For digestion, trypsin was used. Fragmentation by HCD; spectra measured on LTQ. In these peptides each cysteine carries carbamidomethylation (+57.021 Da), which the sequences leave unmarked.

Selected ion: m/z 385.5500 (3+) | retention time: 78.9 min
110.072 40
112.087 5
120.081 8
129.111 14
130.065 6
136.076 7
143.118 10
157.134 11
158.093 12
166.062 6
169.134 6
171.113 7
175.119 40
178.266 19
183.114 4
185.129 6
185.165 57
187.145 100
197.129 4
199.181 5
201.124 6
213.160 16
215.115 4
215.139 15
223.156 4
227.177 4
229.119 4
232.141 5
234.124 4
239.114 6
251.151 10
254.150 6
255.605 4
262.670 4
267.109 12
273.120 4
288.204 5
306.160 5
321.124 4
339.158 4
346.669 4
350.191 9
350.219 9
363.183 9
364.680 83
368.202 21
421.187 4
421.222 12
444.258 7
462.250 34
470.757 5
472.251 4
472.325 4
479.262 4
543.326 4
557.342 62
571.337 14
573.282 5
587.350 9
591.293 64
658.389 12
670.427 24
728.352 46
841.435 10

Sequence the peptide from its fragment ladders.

With m/z 385.5500 and charge 3+, the precursor has a neutral mass of 1153.628 Da.

y series, C-terminal residue first, counted from water plus a proton (19.018):
y1 175.119: +156.101 = R
y2 232.141: +57.022 = G
y3 363.183: +131.042 = M
y4 462.250: +99.067 = V
y5 591.293: +129.043 = E
y6 728.352: +137.059 = H
y7 841.435: +113.083 = L/I
MH+ exceeds the last y ion by 313.20, corresponding to a gap, left open

These singly charged ions give only part of the sequence: <gap 313.20>LHEVMGR. Any L could be I.

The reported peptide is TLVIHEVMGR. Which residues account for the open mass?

TLV weighs 313.200, for the gap of 313.20.
Its calculated mass is 1153.628 Da, and the precursor gives 1153.628.

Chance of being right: 99%
Assignments: 187.145 [a2]; 364.680 [y6^2+]; 591.293 [y5]; 185.165 [int. LV-CO]; 728.352 [y6]; 175.119 [y1]; 110.072 [immonium H]; 462.250 [y4]; 213.160 [int. LV]; 215.139 [b2]; 267.109 [int. HE]; 421.222 [y7^2+]; 158.093 [y1-NH3]; 251.151 [int. IH]; 841.435 [y7]; 350.219 [int. VIH]; 363.183 [y3]; 201.124 [int. EV-CO]; 239.114 [int. HE-CO]; 112.087 [immonium R-NH3]; 573.282 [y5-H2O]; 232.141 [y2]; 470.757 [y8^2+]; 229.119 [int. EV]; 223.156 [int. IH-CO]; 197.129 [b2-H2O]; 215.115 [y2-NH3]; 479.262 [int. VIHE]